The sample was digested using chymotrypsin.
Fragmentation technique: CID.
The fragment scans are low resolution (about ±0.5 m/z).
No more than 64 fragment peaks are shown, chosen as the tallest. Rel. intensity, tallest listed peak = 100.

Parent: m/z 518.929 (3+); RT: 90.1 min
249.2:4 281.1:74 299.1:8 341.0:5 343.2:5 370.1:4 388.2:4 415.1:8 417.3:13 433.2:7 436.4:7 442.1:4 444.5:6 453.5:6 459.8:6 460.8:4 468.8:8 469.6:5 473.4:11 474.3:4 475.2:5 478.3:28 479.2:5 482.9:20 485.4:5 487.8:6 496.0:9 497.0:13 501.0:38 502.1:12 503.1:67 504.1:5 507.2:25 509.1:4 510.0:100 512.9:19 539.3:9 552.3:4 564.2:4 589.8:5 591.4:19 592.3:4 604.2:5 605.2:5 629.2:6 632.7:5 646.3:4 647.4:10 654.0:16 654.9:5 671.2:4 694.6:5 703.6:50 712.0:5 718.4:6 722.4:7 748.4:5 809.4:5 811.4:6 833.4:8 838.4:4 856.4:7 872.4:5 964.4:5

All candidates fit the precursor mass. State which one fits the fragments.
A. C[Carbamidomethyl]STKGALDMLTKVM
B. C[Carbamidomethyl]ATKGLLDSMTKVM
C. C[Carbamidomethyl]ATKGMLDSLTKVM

The answer is A, C[Carbamidomethyl]STKGALDMLTKVM. Per candidate, the matched b and y ions number 15 for A, 9 for B and 11 for C.

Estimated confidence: almost certain, 99%
Labelled peaks: 249.2 y_2, 417.3 b_8 2+, 478.3 y_4, 479.2 y_4 isotope, 482.9 b_9 2+, 512.9 prec-H2O 3+, 539.3 b_10 2+, 589.8 b_11 2+, 591.4 y_5, 592.3 y_5 isotope, 654.0 b_12 2+, 703.6 b_13 2+, 718.4 b_7, 722.4 y_6, 833.4 b_8, 964.4 b_9